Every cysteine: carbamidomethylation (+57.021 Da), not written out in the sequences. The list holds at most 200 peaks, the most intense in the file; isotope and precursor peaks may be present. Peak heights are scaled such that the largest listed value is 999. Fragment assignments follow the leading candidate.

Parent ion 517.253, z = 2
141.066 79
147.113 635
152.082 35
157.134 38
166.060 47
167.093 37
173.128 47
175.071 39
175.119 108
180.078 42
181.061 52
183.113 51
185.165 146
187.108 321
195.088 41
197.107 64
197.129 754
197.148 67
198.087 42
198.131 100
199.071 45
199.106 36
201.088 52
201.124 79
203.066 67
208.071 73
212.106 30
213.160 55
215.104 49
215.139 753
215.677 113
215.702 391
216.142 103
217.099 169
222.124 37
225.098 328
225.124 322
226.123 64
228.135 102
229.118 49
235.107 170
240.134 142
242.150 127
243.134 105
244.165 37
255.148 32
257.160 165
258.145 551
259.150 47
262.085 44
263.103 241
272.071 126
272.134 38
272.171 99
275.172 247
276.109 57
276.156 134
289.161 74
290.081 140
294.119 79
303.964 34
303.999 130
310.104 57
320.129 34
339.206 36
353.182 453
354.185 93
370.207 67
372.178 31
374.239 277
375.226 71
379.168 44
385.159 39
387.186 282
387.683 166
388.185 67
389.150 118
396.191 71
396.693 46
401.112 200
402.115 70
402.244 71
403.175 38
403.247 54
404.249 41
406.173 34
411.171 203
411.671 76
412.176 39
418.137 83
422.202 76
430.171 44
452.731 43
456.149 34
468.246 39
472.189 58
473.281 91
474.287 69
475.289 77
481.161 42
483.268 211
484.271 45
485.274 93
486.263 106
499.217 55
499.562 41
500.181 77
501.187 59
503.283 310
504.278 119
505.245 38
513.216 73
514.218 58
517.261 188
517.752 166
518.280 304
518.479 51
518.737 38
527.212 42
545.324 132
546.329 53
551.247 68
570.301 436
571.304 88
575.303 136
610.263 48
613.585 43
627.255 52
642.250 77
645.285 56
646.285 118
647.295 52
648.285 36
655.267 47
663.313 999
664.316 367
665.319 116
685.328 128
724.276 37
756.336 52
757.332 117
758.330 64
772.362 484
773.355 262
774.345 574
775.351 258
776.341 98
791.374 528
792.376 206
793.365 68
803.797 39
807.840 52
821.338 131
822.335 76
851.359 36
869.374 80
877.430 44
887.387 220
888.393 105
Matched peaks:
147.113 y1
201.124 int. EV-28
215.139 a2
216.142 a2 isotope
225.124 b2-18
228.135 int. VQ
229.118 int. EV
242.150 int. LQ
243.134 b2
257.160 y2-18
258.145 y2-17
259.150 y2-17 isotope
262.085 int. CE-28
272.071 int. CE-18
275.172 y2
290.081 int. CE
353.182 b3-18
354.185 b3-18 isotope
374.239 y3
387.186 y6-18(2+)
389.150 int. CEV
396.191 y6(2+)
396.693 y6(2+) isotope
418.137 int. QCE
452.731 y7(2+)
485.274 y4-18
503.283 y4
513.216 b4-18
642.250 b5-18
646.285 y5-17
663.313 y5
664.316 y5 isotope
665.319 y5 2nd isotope
773.355 y6-18
774.345 y6-17
775.351 y6-17 isotope
791.374 y6
792.376 y6 isotope
869.374 b7-18
887.387 b7
888.393 b7 isotope
Best candidate: ELQCEVQK (prob. 0.99)
Explained intensity: 46%; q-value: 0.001
Likely also present: FDSDSPNPR, charge 2, m/z 517.73; its peaks: y1 175.119, b2 263.103, y2 272.171, y4 483.268, y5 570.301, y6 685.328, y7 772.362

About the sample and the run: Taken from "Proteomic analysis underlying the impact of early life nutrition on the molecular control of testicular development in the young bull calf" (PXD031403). Organism of origin: Bos taurus. Experimental condition: material: testes parenchyma. Digestion protease: trypsin. Spectra were recorded on Q Exactive using HCD fragmentation.